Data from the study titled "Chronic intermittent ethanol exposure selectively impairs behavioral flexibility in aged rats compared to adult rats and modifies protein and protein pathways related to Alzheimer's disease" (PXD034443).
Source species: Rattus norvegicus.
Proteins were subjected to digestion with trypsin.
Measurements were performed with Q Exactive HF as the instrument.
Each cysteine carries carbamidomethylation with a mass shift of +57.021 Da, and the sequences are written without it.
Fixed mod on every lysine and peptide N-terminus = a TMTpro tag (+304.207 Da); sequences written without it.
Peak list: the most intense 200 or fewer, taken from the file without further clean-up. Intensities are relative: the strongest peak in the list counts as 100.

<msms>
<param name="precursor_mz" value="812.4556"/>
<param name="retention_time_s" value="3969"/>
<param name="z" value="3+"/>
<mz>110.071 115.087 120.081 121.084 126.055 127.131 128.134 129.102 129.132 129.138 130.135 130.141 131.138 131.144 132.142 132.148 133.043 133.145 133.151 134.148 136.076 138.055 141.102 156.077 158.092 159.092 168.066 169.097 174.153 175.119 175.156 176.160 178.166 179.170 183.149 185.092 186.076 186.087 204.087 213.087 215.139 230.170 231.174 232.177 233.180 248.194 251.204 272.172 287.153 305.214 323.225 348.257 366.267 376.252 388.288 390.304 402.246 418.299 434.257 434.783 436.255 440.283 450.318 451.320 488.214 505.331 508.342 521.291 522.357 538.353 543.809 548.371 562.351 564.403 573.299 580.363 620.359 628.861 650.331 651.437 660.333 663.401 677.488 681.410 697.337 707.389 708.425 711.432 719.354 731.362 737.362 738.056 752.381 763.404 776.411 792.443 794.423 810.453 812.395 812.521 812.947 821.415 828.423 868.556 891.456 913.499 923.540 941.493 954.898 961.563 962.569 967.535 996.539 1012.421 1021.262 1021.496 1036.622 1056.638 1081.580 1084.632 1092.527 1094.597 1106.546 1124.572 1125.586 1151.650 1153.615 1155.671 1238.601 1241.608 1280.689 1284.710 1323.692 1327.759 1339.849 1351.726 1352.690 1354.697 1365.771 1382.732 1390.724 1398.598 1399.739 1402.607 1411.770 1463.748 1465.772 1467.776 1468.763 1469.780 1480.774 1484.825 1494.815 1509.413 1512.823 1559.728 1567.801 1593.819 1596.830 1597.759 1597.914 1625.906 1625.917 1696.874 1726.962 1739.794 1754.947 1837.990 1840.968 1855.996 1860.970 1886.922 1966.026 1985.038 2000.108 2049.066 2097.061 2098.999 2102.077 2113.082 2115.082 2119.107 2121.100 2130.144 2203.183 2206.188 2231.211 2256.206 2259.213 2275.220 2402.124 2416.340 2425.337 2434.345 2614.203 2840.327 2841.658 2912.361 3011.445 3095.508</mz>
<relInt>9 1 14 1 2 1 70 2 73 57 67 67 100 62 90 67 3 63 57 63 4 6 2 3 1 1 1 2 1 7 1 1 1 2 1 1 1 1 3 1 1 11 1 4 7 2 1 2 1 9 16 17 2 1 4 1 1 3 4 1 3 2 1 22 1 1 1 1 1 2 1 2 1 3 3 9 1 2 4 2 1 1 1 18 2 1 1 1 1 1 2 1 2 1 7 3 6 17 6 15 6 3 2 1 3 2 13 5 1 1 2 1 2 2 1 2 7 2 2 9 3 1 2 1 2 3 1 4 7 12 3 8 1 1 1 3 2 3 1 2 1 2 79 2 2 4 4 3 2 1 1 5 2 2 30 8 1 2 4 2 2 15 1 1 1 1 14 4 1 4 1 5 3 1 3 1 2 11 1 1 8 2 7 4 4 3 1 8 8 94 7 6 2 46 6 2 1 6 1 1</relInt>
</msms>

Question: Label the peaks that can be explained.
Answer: tag reporter at 127.131; tag reporter at 128.134; tag reporter at 129.132; tag reporter at 129.138; tag reporter at 130.135; tag reporter at 130.141; tag reporter at 131.138; tag reporter at 131.144; tag reporter at 132.142; tag reporter at 132.148; tag reporter at 133.145; tag reporter at 133.151; tag reporter at 134.148; tag ion at 305.214; b2++ at 434.783; b1 at 436.255; y1 at 451.320; y2-H2O at 562.351; y2 at 580.363; y3-H2O at 663.401; y3 at 681.410; y4-H2O at 792.443; y4 at 810.453; b2 at 868.556; y5 at 923.540; y6 at 1036.622; a4 at 1056.638; b4 at 1084.632; y7 at 1151.650; b5 at 1155.671; y8 at 1280.689; b6 at 1284.710; y9 at 1351.726; b7 at 1399.739; y10-NH3 at 1463.748; y10 at 1480.774; a8 at 1484.825; b8-H2O at 1494.815; b8 at 1512.823; y11 at 1567.801; a9 at 1597.914; b9 at 1625.906; a10 at 1726.962; b10 at 1754.947; b11-H2O at 1837.990; b11 at 1855.996; b12 at 1985.038; y12 at 2000.108

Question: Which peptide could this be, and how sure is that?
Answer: MKSEAEDILETEK
Estimated confidence: 0.99
Close rivals: none